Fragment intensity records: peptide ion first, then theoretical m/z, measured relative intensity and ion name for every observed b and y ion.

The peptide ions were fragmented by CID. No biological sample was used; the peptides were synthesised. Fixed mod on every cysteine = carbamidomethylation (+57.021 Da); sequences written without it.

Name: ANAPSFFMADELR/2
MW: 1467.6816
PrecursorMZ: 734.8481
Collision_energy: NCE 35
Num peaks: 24
257.12 5 b3
288.20 4 y2
354.18 1 b4
417.25 8 y3
441.21 1 b5
441.21 1 y7²⁺
514.75 1 y8²⁺
532.27 12 y4
558.26 1 y9²⁺
588.28 6 b6
603.31 19 y5
606.79 100 y10²⁺
642.31 58 y11²⁺
699.33 4 y12²⁺
866.39 5 b8
881.42 24 y7
937.42 4 b9
1028.49 9 y8
1052.45 4 b10
1115.52 5 y9
1181.49 3 b11
1212.57 38 y10
1283.61 4 y11
1294.58 3 b12

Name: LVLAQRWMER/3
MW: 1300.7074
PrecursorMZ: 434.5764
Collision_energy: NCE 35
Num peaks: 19
175.12 2 y1
213.16 100 b2
218.10 1 y3²⁺
304.16 2 y2
311.14 1 y4²⁺
326.24 10 b3
341.22 4 b6²⁺
389.19 5 y5²⁺
397.28 5 b4
435.20 1 y3
453.22 20 y6²⁺
488.74 85 y7²⁺
499.78 1 b8²⁺
525.34 2 b5
564.31 1 b9²⁺
594.82 27 y9²⁺
621.28 2 y4
681.44 1 b6
867.52 1 b7

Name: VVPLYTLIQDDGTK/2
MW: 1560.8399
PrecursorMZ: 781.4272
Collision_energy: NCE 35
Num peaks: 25
248.16 1 y2
296.20 2 b3
305.18 6 y3
409.28 8 b4
420.21 13 y4
445.23 4 y8²⁺
535.24 43 y5
572.34 24 b5
577.29 3 y10²⁺
663.29 60 y6
673.39 100 b6
731.89 22 y13²⁺
776.38 19 y7
786.48 4 b7
889.46 27 y8
899.56 40 b8
990.51 32 y9
1027.62 30 b9
1142.65 11 b10
1153.57 22 y10
1257.67 6 b11
1266.66 2 y11
1314.69 4 b12
1363.71 68 y12
1415.74 12 b13

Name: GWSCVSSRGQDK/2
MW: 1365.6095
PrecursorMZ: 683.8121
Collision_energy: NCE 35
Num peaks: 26
244.11 23 b2
262.14 13 y2
331.14 5 b3
389.20 8 y7²⁺
390.20 3 y3
447.22 13 y4
460.71 1 b8²⁺
489.22 5 b9²⁺
491.17 2 b4
518.75 24 y9²⁺
553.25 19 b10²⁺
562.26 100 y10²⁺
590.24 10 b5
603.32 10 y5
610.76 11 b11²⁺
655.30 25 y11²⁺
690.35 5 y6
764.30 1 b7
777.38 61 y7
876.45 22 y8
920.40 16 b8
977.43 19 b9
1036.48 24 y9
1105.48 26 b10
1123.52 32 y10
1220.51 47 b11

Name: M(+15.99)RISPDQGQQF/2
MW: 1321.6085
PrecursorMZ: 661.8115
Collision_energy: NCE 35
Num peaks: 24
294.14 12 y2
301.16 1 b5²⁺
304.14 5 b2
358.67 1 b6²⁺
417.23 12 b3
422.70 4 b7²⁺
451.21 3 b8²⁺
479.22 7 y4
504.26 55 b4
515.24 16 b9²⁺
579.27 100 b10²⁺
588.29 1 y10²⁺
601.31 1 b5
607.28 10 y5
716.34 17 b6
722.31 1 y6
819.36 42 y7
844.40 30 b7
901.42 7 b8
906.40 10 y8
1019.48 4 y9
1029.48 29 b9
1157.54 1 b10
1175.58 1 y10

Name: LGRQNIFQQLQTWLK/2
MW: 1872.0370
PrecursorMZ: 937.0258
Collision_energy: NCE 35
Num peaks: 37
327.21 10 b3
415.24 1 b7²⁺
446.28 30 y3
455.27 5 b4
479.27 1 b8²⁺
522.80 1 y8²⁺
543.30 12 b9²⁺
547.32 50 y4
569.32 27 b5
596.33 3 y9²⁺
599.84 10 b10²⁺
663.87 18 b11²⁺
675.38 27 y5
682.40 55 b6
714.39 30 b12²⁺
773.92 5 y12²⁺
788.47 42 y6
807.43 34 b13²⁺
829.47 57 b7
851.97 14 y13²⁺
863.97 41 b14²⁺
880.48 16 y14²⁺
916.53 32 y7
957.53 68 b8
1044.58 22 y8
1085.59 64 b9
1191.65 55 y9
1198.67 86 b10
1304.74 13 y10
1326.73 100 b11
1418.78 8 y11
1427.78 57 b12
1546.84 10 y12
1613.85 50 b13
1702.94 1 y13
1726.94 30 b14
1759.96 1 y14